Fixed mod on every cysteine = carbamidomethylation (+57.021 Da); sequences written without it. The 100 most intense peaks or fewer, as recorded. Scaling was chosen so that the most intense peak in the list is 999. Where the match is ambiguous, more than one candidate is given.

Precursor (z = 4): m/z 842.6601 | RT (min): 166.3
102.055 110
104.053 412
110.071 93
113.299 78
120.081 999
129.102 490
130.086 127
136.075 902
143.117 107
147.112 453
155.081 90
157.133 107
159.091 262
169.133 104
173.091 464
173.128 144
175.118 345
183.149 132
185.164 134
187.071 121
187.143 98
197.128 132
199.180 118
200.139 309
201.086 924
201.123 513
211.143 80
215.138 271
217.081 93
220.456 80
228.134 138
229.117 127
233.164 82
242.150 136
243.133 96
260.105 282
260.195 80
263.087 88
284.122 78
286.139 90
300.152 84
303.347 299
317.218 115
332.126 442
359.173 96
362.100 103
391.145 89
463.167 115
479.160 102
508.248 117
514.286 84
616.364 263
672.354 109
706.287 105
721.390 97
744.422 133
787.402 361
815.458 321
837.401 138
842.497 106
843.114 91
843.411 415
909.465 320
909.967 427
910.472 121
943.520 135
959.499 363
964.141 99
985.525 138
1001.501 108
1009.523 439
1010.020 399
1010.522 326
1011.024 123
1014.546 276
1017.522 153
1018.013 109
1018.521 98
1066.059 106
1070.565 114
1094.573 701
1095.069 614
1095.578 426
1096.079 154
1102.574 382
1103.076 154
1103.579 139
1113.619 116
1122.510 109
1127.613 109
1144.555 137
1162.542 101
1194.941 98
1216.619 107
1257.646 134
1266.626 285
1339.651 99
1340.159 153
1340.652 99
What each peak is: 147.11 [y1], 260.20 [y2], 317.22 [y3], 616.36 [y6], 744.42 [y7], 815.46 [y8], 943.52 [y9], 1014.55 [y10], 1113.62 [y11], 787.40 [y15²⁺], 909.47 [y17²⁺], 1009.52 [y19²⁺], 1066.06 [y20²⁺], 1094.57 [y21²⁺], 201.09 [b2], 332.13 [b3], 479.16 [b4], 706.29 [b6], 129.10 [y1-H2O], 130.09 [y1-NH3], 173.09 [a2], 286.14 [internal DIG], 300.15 [internal EVA], 359.17 [internal QVM], 362.10 [internal MDD], 102.06 [immonium E], 104.05 [immonium M], 110.07 [immonium H], 909.97 [y17²⁺ M+1], 910.47 [y17²⁺ M+2], 1010.02 [y19²⁺ M+1], 1010.52 [y19²⁺ M+2], 1011.02 [y19²⁺ M+3], 1095.07 [y21²⁺ M+1], 1095.58 [y21²⁺ M+2], 1096.08 [y21²⁺ M+3]
What it could be:
1) AEMM(ox)QVMDDIGLTVMLGHHEVAQAQGEIGIK, probability 0.65
2) AEMMQVM(ox)DDIGLTVMLGHHEVAQAQGEIGIK, probability 0.30

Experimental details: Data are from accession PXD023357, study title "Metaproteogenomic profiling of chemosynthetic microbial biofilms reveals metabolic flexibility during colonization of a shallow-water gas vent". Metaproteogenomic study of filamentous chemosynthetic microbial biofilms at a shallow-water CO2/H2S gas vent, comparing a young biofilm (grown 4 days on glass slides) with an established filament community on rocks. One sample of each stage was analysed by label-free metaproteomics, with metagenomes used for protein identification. Conditions of this sample: organism: microbial mat metagenome (Epsilon- and Gammaproteobacteria); material: filamentous microbial biofilm; setting: shallow-water marine gas vent, about 3 m depth; extract: total protein, Laemmli buffer and urea, in-gel trypsin digest; method: label-free nanoLC-MS/MS, C18, Q Exactive HF, data-dependent acquisition. The sample was digested using trypsin.